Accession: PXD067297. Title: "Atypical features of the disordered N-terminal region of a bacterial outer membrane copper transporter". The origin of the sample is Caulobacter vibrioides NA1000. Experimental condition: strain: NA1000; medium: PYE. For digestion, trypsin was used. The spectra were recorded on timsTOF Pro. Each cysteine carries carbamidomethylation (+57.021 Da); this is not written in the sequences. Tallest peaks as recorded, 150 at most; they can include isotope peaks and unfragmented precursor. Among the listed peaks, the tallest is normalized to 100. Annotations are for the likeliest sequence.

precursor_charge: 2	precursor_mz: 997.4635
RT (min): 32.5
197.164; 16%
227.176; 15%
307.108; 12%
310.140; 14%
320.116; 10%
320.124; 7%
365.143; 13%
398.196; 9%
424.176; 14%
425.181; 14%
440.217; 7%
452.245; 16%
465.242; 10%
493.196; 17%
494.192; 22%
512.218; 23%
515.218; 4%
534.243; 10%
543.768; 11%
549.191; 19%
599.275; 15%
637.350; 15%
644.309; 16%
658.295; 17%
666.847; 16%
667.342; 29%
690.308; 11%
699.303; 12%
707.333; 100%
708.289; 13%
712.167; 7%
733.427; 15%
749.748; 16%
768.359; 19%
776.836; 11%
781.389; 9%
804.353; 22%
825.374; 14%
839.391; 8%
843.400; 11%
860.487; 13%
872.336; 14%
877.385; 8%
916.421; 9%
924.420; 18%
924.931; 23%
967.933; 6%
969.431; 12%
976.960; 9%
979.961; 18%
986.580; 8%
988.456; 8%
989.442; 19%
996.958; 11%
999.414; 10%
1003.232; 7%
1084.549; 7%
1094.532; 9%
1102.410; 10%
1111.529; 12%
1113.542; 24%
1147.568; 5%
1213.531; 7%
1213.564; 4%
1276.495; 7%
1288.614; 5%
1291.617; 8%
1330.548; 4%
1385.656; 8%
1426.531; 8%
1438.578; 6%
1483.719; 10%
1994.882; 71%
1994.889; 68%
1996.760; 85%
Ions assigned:
310.14 → y2
424.18 → y3
440.22 → b5
493.20 → y4-H2O
494.19 → y4-NH3
667.34 → b7
690.31 → y6-NH3
707.33 → y6
781.39 → b8
804.35 → y7-NH3
988.46 → prec-H2O(2+)
1213.56 → y11
1483.72 → b15
Plausible peptides:
#1 APSPSQVNTGFSNPVSNYQ (prob. 0.90)
Mods: none | Chemical formula: C86H128N24O31 | Precursor mass error: -2.6 ppm | Intensity explained: 22% | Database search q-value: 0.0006 | Protein: TonB-dependent outer membrane channel HutA (hutA, A0A0H3CA06) | Position in protein: 495-513 | Taxon: Caulobacter vibrioides | Measured neutral mass: 1992.912 Da | Cleavage: one end was not made by the enzyme | Order not shown by the fragments: A1-S5, Q6-V7, T9-N13, P14-V15, Y18-Q19